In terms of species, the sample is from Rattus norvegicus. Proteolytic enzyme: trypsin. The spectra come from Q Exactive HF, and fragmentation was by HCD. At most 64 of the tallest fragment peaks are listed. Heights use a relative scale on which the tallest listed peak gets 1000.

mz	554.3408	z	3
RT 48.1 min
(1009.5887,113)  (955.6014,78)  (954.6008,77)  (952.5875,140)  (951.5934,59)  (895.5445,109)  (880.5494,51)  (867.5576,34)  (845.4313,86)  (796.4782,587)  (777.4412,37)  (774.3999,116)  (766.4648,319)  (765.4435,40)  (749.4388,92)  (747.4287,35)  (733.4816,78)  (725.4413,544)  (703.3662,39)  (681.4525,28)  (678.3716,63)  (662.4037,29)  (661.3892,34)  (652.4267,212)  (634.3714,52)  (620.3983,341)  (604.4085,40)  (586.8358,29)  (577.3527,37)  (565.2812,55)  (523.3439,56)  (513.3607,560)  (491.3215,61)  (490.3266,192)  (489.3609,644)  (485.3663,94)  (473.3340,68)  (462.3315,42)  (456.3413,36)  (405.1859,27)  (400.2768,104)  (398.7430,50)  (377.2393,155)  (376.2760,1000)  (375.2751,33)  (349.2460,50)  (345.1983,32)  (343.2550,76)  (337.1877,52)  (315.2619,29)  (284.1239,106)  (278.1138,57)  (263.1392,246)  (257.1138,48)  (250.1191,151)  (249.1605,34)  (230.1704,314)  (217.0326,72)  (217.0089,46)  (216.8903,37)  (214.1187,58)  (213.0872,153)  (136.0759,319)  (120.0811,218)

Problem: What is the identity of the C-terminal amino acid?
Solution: The residue is lysine (K).

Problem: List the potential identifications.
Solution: [TMT6plex]-LGIPDAVNYIK[TMT6plex]
How sure: 0.99
Close rivals: none

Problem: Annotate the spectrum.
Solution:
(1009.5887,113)[b8]  (955.6014,78)[unknown]  (954.6008,77)[unknown]  (952.5875,140)[unknown]  (951.5934,59)[unknown]  (895.5445,109)[b7]  (880.5494,51)[unknown]  (867.5576,34)[a7]  (845.4313,86)[unknown]  (796.4782,587)[b6]  (777.4412,37)[unknown]  (774.3999,116)[unknown]  (766.4648,319)[y4]  (765.4435,40)[unknown]  (749.4388,92)[y4-NH3]  (747.4287,35)[unknown]  (733.4816,78)[unknown]  (725.4413,544)[b5]  (703.3662,39)[unknown]  (681.4525,28)[unknown]  (678.3716,63)[unknown]  (662.4037,29)[unknown]  (661.3892,34)[unknown]  (652.4267,212)[y3]  (634.3714,52)[unknown]  (620.3983,341)[unknown]  (604.4085,40)[unknown]  (586.8358,29)[unknown]  (577.3527,37)[unknown]  (565.2812,55)[unknown]  (523.3439,56)[unknown]  (513.3607,560)[b3]  (491.3215,61)[unknown]  (490.3266,192)[unknown]  (489.3609,644)[y2]  (485.3663,94)[a3]  (473.3340,68)[unknown]  (462.3315,42)[unknown]  (456.3413,36)[unknown]  (405.1859,27)[unknown]  (400.2768,104)[b2]  (398.7430,50)[unknown]  (377.2393,155)[unknown]  (376.2760,1000)[y1]  (375.2751,33)[unknown]  (349.2460,50)[unknown]  (345.1983,32)[unknown]  (343.2550,76)[b1]  (337.1877,52)[unknown]  (315.2619,29)[a1]  (284.1239,106)[internal PDA]  (278.1138,57)[internal NY]  (263.1392,246)[unknown]  (257.1138,48)[unknown]  (250.1191,151)[internal NY-CO]  (249.1605,34)[unknown]  (230.1704,314)[whole tag]  (217.0326,72)[unknown]  (217.0089,46)[unknown]  (216.8903,37)[unknown]  (214.1187,58)[internal VN]  (213.0872,153)[internal PD]  (136.0759,319)[imm(Y)]  (120.0811,218)[unknown]

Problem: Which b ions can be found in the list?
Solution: b1, b2, b3, b5, b6, b7 and b8.

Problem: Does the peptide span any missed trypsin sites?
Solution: Missed sites: 0.